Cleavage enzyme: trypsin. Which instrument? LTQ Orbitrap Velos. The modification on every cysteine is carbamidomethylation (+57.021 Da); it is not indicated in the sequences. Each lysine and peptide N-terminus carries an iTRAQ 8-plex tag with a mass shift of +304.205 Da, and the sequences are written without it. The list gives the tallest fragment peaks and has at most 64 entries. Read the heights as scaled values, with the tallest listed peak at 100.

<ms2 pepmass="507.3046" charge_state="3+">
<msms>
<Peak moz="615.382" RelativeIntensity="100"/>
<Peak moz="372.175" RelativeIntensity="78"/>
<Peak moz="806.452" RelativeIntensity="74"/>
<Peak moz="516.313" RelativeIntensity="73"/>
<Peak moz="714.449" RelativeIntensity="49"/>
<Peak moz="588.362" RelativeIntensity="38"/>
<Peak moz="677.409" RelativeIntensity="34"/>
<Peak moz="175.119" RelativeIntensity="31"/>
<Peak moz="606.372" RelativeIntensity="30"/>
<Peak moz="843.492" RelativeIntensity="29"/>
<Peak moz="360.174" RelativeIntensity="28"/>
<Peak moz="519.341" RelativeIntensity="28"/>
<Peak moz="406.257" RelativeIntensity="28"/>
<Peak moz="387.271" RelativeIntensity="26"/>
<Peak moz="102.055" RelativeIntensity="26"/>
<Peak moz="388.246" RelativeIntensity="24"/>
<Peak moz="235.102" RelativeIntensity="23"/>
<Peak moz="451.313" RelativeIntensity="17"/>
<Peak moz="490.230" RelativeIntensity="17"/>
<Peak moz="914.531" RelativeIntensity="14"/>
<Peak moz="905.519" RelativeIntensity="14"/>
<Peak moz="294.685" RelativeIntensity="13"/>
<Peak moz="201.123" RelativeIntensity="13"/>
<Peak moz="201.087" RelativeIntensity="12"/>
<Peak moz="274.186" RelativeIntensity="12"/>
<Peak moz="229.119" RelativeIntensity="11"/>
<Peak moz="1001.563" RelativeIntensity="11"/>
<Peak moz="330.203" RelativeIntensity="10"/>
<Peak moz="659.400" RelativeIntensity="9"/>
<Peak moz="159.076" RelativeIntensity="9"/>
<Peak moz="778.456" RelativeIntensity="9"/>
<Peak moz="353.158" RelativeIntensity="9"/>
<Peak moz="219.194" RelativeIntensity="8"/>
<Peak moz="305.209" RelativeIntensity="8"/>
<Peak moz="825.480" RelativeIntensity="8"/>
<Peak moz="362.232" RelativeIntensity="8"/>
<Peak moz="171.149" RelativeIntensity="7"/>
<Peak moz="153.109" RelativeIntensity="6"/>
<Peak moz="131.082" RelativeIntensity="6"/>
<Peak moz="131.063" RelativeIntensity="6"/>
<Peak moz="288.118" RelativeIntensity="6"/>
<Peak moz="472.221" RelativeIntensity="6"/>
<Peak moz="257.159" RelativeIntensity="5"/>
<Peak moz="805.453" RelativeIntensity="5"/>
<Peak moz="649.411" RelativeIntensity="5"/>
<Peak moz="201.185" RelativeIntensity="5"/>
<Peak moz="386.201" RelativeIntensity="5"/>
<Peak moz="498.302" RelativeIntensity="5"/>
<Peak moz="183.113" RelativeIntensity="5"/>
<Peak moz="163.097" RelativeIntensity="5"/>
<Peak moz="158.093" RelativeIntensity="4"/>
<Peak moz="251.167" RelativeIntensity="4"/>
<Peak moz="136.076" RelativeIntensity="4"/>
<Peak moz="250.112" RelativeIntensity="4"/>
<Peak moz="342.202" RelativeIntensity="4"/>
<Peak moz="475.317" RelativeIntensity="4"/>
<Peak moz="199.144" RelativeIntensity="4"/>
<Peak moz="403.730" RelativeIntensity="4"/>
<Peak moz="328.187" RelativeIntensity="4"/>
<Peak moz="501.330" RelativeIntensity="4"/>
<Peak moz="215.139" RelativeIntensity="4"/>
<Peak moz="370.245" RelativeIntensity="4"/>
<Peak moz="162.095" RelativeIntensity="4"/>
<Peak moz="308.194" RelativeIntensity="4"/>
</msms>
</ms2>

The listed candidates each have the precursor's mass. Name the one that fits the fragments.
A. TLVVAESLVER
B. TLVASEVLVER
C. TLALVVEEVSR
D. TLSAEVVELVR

TLSAEVVELVR, listed as D.

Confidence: 99%
Fragment ions: 615.382 y5, 806.452 b5, 516.313 y4, 714.449 y6, 588.362 b3-H2O, 677.409 b4, 175.119 y1, 606.372 b3, 843.492 y7, 519.341 b2, 406.257 b1, 387.271 y3, 102.055 imm E, 914.531 y8, 905.519 b6, 201.123 internal LS, 201.087 internal AE, 274.186 y2, 229.119 internal EV, 1001.563 y9, 659.400 b4-H2O, 159.076 internal SA, 778.456 a5, 305.209 tag ion, 825.480 y7-H2O, 171.149 internal VV-CO, 131.082 internal SA-CO, 288.118 internal SAE, 257.159 y2-NH3, 498.302 y4-H2O, 183.113 internal LS-H2O, 158.093 y1-NH3, 342.202 internal VEL, 199.144 internal VV, 328.187 internal EVV, 501.330 b2-H2O, 370.245 y3-NH3, 308.194 y5²⁺